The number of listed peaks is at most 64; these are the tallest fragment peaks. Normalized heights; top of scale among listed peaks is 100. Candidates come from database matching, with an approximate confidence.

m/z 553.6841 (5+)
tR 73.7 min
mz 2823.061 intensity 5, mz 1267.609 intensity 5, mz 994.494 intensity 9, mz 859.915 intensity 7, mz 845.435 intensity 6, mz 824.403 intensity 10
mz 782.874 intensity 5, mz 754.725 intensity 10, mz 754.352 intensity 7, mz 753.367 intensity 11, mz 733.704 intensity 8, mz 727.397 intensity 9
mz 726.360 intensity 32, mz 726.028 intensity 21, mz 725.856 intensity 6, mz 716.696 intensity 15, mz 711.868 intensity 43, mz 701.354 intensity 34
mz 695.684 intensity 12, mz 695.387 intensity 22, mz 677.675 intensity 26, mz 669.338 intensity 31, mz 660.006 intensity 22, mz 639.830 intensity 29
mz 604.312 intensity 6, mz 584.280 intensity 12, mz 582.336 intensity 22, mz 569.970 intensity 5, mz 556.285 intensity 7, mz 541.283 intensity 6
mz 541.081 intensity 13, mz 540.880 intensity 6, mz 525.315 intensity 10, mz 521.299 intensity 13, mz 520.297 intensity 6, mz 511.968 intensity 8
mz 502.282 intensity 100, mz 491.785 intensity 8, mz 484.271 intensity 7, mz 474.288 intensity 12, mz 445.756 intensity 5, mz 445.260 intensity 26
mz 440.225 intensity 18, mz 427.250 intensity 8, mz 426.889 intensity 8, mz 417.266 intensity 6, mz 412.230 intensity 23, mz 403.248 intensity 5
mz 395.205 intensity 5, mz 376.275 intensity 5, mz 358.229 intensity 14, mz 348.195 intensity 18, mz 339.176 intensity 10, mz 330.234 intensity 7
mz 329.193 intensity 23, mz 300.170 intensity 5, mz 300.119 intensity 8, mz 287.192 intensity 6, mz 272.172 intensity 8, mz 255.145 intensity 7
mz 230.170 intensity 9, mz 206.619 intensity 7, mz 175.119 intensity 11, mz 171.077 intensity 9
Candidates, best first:
1) (tmt)-GASGPAGVRGPNGDAGRP(ox)GEP(ox)GLM(ox)GPR (30%)
2) something else (70%)
Observed mass: 2763.384 Da
Interpreted peaks: 171.077 -> internal P(ox)G, 175.119 -> y1, 230.170 -> tag ion, 255.145 -> y2-NH3, 272.172 -> y2, 287.192 -> b1, 300.119 -> internal P(ox)GE, 329.193 -> y3, 330.234 -> a2, 358.229 -> b2, 412.230 -> y4-CH4SO, 417.266 -> a3, 427.250 -> b3-H2O, 445.260 -> b3, 474.288 -> a4, 484.271 -> b4-H2O, 491.785 -> b9^2, 502.282 -> b4, 520.297 -> b10^2, 525.315 -> y5-CH4SO, 540.880 -> parent-CH4SO^5, 541.081 -> parent-CH4SO^5+i, 541.283 -> parent-CH4SO^5+2i, 582.336 -> y6-CH4SO, 669.338 -> b20^3, 695.387 -> y7-CH4SO, 711.868 -> b14^2, 726.028 -> b22^3, 726.360 -> b22^3+i, 727.397 -> b7, 845.435 -> b17-NH3^2, 994.494 -> b20-H2O^2

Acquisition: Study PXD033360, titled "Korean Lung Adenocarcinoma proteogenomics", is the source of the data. Origin (species): Homo sapiens. Recorded for this sample: material: lung tissue; clinical group: never-smoker lung adenocarcinoma without EGFR or ALK alteration; extract: tryptic peptides, high-pH reversed-phase fraction, global proteome; fraction: 10. Proteins were digested with trypsin. Mass spectrometer Q Exactive, fragmentation HCD.